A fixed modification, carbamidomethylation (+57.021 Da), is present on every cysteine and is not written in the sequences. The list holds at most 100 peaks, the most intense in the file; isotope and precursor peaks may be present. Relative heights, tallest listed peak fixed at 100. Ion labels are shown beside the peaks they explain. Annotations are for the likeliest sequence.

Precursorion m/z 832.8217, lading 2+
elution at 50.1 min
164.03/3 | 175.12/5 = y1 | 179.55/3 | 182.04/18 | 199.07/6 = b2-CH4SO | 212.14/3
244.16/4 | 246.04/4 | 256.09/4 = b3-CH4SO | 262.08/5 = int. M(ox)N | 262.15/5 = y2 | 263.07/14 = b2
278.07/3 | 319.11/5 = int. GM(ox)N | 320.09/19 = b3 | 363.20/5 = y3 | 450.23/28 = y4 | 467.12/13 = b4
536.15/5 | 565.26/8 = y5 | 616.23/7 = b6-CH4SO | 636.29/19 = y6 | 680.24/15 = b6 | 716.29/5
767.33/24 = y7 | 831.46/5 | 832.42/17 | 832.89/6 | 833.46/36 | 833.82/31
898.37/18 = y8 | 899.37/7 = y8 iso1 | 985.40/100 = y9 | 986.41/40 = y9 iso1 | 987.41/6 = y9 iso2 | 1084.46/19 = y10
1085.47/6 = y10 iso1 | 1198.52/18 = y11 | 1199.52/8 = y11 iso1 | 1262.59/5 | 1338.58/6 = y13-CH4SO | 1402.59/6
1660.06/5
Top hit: DM(ox)GM(ox)NVSMMADSTSR
Match probability: 99%
Elemental formula: C61H105N19O27S4
Intensity explained: 72%
Bonds covered: 13 of 14

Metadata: Peptides were generated by digestion with trypsin. Fragmentation was carried out by HCD, with Q Exactive as the instrument.